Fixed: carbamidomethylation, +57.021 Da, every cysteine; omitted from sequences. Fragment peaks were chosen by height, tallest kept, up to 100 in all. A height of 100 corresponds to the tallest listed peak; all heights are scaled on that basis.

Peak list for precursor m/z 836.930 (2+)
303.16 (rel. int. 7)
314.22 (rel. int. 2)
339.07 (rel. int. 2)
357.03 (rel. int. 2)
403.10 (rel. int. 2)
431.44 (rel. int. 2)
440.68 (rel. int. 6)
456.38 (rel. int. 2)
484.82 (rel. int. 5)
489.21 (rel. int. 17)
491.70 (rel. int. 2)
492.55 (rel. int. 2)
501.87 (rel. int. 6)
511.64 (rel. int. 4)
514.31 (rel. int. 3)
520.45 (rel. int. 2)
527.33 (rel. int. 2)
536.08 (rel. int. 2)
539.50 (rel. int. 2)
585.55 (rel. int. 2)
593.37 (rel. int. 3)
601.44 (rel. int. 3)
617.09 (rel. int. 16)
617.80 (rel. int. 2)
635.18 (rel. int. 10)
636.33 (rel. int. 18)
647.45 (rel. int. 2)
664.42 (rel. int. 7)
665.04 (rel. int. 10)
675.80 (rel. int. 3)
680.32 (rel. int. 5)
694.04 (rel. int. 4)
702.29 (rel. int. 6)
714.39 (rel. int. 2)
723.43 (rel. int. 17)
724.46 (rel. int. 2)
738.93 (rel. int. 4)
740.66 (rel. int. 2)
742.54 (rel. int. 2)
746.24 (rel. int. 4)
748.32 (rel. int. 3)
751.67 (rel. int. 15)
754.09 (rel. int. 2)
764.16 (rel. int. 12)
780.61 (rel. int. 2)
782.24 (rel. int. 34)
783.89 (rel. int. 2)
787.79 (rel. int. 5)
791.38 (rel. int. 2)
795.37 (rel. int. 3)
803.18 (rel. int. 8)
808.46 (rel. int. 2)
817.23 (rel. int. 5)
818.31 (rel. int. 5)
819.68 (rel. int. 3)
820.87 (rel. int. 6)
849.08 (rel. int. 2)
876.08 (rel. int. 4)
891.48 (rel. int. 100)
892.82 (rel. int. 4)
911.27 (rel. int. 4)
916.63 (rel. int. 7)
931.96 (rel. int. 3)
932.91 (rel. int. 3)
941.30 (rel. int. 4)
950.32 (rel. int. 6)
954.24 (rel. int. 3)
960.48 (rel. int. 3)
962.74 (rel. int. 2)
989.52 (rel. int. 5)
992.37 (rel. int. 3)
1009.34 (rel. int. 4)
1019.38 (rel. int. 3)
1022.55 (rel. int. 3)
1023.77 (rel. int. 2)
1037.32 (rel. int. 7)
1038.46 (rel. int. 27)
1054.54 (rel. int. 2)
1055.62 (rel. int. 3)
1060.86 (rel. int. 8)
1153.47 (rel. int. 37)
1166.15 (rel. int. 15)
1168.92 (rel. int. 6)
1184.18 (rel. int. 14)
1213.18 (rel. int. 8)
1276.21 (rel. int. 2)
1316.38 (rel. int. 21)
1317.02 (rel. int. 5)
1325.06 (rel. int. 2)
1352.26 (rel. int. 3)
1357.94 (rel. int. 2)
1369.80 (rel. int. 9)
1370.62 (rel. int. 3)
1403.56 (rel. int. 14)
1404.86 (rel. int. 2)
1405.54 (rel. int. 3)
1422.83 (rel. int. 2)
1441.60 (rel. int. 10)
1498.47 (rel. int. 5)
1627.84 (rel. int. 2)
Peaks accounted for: 303.16: y3 | 489.21: y4 | 636.33: y5 | 723.43: y6 | 891.48: y8 | 1038.46: y9 | 1153.47: y10 | 1316.38: y11 | 1403.56: y12 | 702.29: y12++ | 751.67: y13++ | 357.03: b4 | 635.18: b6 | 782.24: b7 | 950.32: b9 | 1037.32: b10 | 1441.60: b13 | 617.09: b6-H2O | 764.16: b7-H2O | 1019.38: b10-H2O | 724.46: y6 M+1
Candidates:
1) GLVSYDFPASFWAGR, 99%
Calculated mass: 1671.8045 Da
Share of listed intensity explained: 56%
Neutral mass: 1671.845 Da
Residues the ladder does not order: G1-L2, P8-A9, G14-R15

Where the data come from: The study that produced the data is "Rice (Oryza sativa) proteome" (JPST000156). Biological source: Oryza sativa. Conditions of this sample: material: undifferentiated cultured cells; extract: tryptic digest; fraction: SCX fraction 5. Peptides were produced with trypsin as the protease. The mass spectrometer used for acquisition was LTQ Orbitrap. Fragments were measured at unit resolution, so match them within 0.5 m/z.